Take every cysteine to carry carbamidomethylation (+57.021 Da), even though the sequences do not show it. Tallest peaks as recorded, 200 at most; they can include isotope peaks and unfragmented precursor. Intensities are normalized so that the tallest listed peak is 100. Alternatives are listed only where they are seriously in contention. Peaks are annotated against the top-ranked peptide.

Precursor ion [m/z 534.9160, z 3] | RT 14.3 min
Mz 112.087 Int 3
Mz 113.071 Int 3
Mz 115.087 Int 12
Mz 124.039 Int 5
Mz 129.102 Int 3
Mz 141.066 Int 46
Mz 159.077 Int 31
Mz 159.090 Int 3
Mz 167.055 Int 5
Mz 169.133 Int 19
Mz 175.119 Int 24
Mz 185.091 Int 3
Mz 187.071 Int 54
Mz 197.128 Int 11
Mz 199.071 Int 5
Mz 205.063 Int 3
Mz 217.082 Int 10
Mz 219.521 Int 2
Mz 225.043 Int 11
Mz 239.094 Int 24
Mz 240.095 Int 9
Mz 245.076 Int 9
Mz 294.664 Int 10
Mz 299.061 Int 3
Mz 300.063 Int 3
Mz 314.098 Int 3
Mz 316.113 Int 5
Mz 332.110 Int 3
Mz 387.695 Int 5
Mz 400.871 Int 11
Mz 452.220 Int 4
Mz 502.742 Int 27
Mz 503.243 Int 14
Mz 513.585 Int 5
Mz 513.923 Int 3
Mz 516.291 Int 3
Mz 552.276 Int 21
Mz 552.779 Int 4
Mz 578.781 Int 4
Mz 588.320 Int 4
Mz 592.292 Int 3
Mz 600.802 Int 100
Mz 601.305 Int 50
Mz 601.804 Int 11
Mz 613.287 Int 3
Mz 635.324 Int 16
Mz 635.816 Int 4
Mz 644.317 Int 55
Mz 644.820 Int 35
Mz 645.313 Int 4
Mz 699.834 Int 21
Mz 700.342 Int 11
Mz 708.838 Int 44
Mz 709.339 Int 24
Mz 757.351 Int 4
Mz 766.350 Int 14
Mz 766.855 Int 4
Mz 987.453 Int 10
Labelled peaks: 175.119 y1 +R, 588.320 y5, 294.664 y5^2, 387.695 y7^2 +AD, 452.220 y8^2 +E, 502.742 y9^2 +T, 552.276 y10^2 +V, 600.802 y11^2 +P, 644.317 y12^2 +S, 708.838 y13^2 +E, 766.350 y14^2 +D, 187.071 b2 +AD, 316.113 b3 +E, 757.351 y7-NH3, 987.453 y9-NH3, 592.292 y11-NH3^2, 699.834 y13-H2O^2, 159.077 a2, 169.133 internal PV-CO, 185.091 internal SP, 197.128 internal PV, 199.071 internal ES-H2O, 217.082 internal ES, 245.076 internal DE, 314.098 internal DES-H2O, 332.110 internal DES, 112.087 imm(R-NH3), 503.243 y9^2+i, 552.779 y10^2+i, 601.305 y11^2+i, 601.804 y11^2+2i, 644.820 y12^2+i, 709.339 y13^2+i, 766.855 y14^2+i
Best hit: ADESPVTEADRAGER
Probability correct: 99%
Elemental formula: C63H103N21O28
Theoretical neutral mass: 1601.7281 Da
Matched intensity: 76%
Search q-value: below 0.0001
Organism: Caulobacter vibrioides
Observed mass: 1601.726 Da
Residues whose order the peaks leave open: A9-D10, R11-E14

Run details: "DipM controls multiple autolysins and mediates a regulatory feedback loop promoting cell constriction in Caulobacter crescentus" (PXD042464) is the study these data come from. Organism(s): Caulobacter vibrioides. Recorded for this sample: strain: NA1000 derivative; material: cells; extract: anti-FLAG co-immunoprecipitation after formaldehyde crosslinking. The proteins were cleaved with trypsin. Acquired on Q Exactive Plus with HCD.